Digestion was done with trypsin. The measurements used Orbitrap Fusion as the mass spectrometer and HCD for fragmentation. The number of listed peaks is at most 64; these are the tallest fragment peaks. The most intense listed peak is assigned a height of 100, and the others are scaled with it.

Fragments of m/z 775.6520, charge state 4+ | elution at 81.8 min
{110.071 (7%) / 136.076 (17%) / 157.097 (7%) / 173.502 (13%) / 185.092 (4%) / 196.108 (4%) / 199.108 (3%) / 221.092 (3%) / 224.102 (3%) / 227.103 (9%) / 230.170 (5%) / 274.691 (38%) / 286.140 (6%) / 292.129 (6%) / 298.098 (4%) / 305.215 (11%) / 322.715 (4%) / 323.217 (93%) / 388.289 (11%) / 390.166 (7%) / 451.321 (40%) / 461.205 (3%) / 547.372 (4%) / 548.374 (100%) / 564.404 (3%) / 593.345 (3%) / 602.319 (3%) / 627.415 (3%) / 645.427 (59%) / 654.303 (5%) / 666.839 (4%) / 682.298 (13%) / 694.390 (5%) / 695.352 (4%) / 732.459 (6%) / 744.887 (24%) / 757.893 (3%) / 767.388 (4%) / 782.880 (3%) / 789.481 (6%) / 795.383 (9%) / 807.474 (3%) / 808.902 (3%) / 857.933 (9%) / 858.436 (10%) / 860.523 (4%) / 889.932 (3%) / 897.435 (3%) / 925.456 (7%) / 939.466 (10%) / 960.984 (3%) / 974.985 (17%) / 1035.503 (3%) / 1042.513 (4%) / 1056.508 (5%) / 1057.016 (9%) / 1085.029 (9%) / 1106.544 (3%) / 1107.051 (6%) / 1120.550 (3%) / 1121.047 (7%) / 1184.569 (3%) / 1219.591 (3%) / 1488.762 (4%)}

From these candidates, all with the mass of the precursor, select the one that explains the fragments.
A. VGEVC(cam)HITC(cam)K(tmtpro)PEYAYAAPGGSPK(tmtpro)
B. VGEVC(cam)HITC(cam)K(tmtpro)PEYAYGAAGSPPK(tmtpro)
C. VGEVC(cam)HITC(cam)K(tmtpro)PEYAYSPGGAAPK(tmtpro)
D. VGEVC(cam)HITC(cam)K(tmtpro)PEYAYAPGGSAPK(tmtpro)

It is B, VGEVC(cam)HITC(cam)K(tmtpro)PEYAYGAAGSPPK(tmtpro). Matched b and y ion counts: 14 for A, 22 for B, 14 for C and 14 for D.

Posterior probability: 0.99
What each peak is: 110.071: imm. H, 136.076: imm. Y, 157.097: b2, 185.092: internal-SP, 199.108: internal-PE-CO, 221.092: internal-YG, 227.103: internal-PE, 274.691: y2²⁺, 286.140: b3, 292.129: internal-AYG, 298.098: internal-C(cam)H, 305.215: intact tag, 323.217: y3²⁺, 390.166: internal-PEY, 451.321: y1, 461.205: internal-PEYA, 548.374: y2, 593.345: internal-C(cam)K(tmtpro), 627.415: y3-H2O, 645.427: y3, 654.303: a6, 682.298: b6, 694.390: internal-TC(cam)K(tmtpro), 732.459: y4, 744.887: b10²⁺, 757.893: y12²⁺, 767.388: a7, 789.481: y5, 795.383: b7, 807.474: internal-ITC(cam)K(tmtpro), 857.933: b12²⁺, 858.436: b12²⁺ isotope, 860.523: y6, 939.466: b13²⁺, 974.985: b14²⁺, 1056.508: b15²⁺, 1057.016: b15²⁺ isotope, 1085.029: b16²⁺, 1120.550: b17²⁺, 1121.047: b17²⁺ isotope, 1184.569: b19²⁺, 1488.762: b10